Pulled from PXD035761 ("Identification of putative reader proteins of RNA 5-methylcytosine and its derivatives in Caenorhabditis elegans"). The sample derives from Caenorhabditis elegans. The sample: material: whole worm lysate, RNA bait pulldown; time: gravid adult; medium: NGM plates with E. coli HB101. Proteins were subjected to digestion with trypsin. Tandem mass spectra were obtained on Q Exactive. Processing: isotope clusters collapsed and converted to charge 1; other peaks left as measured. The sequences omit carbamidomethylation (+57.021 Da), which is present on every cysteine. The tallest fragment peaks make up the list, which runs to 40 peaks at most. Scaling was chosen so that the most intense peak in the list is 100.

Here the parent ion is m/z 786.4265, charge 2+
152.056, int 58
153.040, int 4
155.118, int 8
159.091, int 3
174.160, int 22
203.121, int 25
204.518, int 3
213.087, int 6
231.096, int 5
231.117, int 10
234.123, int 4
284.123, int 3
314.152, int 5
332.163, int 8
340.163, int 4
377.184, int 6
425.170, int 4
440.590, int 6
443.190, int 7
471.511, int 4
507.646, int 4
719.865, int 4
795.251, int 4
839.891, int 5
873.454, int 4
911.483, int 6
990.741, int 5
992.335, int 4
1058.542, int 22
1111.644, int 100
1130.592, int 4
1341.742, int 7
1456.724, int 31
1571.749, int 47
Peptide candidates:
1. VMTEPQNSLLAQLK: 60%
Observed mass: 1570.838 Da
Peak labels: 203.121 a2 | 231.117 b2 | 314.152 b3-H2O | 332.163 b3 | 340.163 internal PQN | 443.190 b4-H2O | 1111.644 y10 | 1341.742 y12